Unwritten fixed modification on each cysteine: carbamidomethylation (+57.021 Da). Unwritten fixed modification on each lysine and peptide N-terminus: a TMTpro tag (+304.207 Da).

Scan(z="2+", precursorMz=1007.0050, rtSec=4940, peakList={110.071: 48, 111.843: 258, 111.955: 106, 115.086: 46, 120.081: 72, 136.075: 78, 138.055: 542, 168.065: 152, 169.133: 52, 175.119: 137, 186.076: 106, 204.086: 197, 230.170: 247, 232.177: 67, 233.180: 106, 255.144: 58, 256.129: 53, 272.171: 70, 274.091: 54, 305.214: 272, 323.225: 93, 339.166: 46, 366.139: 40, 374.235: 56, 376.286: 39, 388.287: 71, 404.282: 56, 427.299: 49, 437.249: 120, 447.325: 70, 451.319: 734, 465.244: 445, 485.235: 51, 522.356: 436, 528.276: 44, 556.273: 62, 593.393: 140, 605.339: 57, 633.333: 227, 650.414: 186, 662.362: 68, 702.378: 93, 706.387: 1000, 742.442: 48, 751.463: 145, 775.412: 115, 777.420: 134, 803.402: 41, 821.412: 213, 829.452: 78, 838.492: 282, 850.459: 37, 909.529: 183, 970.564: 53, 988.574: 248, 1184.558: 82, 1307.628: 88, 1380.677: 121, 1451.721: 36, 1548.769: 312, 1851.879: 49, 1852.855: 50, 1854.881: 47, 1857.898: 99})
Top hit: CPAPVSFEN[Deamidated]GIYTPR (confident, 99%)
Mass error: -2.2 ppm
Share of listed intensity explained: 37%
Taxon: Homo sapiens
Order not fixed by the main ion series: P4-V5, S6-E8, G10-T13
Peak annotations: [(120.081, "imm. F"), (136.075, "imm. Y"), (175.119, "y1"), (255.144, "y2-NH3"), (272.171, "y2"), (305.214, "cleaved tag"), (437.249, "a1"), (465.244, "b1"), (605.339, "a3"), (633.333, "b3"), (706.387, "y6"), (803.402, "y7-H2O"), (821.412, "y7"), (829.452, "b5"), (1184.558, "y10"), (1307.628, "b9"), (1380.677, "y12"), (1451.721, "y13"), (1548.769, "y14")]

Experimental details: The analysed material came from Homo sapiens. Protease used: trypsin. Mass spectrometer Orbitrap Exploris 480, fragmentation HCD.